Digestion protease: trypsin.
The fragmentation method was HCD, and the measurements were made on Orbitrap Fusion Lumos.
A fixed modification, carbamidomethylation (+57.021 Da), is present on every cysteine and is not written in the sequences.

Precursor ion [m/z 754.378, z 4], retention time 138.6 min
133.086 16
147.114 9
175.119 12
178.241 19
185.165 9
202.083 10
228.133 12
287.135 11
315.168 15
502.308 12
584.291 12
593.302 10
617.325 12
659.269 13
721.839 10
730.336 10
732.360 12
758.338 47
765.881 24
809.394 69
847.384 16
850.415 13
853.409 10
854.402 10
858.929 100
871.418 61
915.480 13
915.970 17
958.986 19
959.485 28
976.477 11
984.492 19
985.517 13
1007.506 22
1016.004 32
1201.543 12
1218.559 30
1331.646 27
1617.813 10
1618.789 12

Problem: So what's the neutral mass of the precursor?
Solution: 3013.483 Da, from (m/z − 1.00728) × 4.

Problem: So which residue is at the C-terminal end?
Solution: R = arginine.

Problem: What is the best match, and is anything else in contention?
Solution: DNKDADVLINSIVSAQLNEKDDDVVER
Match confidence: confident

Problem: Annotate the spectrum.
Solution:
175.12 → y1
502.31 → y4
617.33 → y5
732.36 → y6
847.38 → y7
1218.56 → y10
1331.65 → y11
765.88 → y13 2+
1617.81 → y14
809.39 → y14 2+
858.93 → y15 2+
915.48 → y16 2+
958.99 → y17 2+
1016.00 → y18 2+
659.27 → b6
758.34 → b7
871.42 → b8
984.49 → b9
593.30 → b11 2+
287.14 → y2-NH3
1201.54 → y10-NH3
721.84 → y12-NH3 2+
850.42 → y15-NH3 2+
1007.51 → y18-NH3 2+
853.41 → b8-H2O
854.40 → b8-NH3
584.29 → b11-H2O 2+
202.08 → a2
730.34 → a7
315.17 → internal KDA
959.49 → y17 2+ 13C

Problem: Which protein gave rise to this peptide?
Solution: Coatomer subunit epsilon (cope-1, O62246), residues 232 to 258.

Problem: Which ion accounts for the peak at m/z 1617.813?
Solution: What appears at m/z 1617.813 is y14, namely the last 14 residues (SAQLNEKDDDVVER), charge 1+.